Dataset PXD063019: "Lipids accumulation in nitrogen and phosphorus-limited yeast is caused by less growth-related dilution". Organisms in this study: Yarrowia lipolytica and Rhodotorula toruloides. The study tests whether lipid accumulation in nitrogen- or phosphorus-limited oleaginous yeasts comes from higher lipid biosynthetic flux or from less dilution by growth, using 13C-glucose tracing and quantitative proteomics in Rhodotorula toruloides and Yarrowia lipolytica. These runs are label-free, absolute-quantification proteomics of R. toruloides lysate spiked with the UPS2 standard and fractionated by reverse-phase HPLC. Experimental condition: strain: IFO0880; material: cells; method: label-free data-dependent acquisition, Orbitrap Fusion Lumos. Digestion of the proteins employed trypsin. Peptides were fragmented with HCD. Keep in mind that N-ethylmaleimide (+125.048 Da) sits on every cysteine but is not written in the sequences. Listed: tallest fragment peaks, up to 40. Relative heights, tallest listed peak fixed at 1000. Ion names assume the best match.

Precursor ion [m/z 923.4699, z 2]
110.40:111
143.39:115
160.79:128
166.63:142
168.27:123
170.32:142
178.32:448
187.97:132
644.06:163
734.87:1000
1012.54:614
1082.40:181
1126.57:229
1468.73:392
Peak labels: y10 at 1012.54, y11 +N at 1126.57, y15 at 1468.73, y15²⁺ at 734.87
Candidate sequences:
- YTIPTGSNPTGATAPLER (0.60)
Measured neutral mass: 1844.925 Da